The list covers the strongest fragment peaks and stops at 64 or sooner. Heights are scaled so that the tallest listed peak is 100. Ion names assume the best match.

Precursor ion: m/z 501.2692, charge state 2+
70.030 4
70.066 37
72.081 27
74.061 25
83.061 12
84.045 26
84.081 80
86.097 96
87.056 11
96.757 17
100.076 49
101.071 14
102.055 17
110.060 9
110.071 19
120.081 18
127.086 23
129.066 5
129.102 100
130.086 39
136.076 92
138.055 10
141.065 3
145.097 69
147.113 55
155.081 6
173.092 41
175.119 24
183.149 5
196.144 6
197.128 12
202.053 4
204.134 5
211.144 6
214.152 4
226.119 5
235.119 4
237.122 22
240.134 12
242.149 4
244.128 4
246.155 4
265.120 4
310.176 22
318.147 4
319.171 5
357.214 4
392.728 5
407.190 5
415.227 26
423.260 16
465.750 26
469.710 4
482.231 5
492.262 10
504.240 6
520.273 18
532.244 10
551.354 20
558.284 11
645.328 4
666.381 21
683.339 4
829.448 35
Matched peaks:
mz,ion
147.113,y1
310.176,y2
423.260,y3
551.354,y4
666.381,y5
829.448,y6
415.227,y6(2+)
465.750,y7(2+)
173.092,b2
129.102,y1-18
130.086,y1-17
155.081,b2-18
318.147,b3-18
145.097,a2
492.262,prec-18(2+)
237.122,internal-TY-28
244.128,internal-DK
265.120,internal-TY
357.214,internal-DKL
407.190,internal-YDK
520.273,internal-YDKL
74.061,imm(T)
84.081,imm(K-17)
86.097,imm(L/I)
136.076,imm(Y)
Match: ATYDKLYK - near certain
Molecular formula: C47H72N10O14 | Intensity explained: 65% | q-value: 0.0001 | Precursor neutral mass: 1000.524 Da

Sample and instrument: In terms of species, the sample is from Trichoplax sp. H2. Sample details: material: whole animals. Digestion protease: trypsin. The instrument in this experiment was Q Exactive; ions were fragmented by HCD.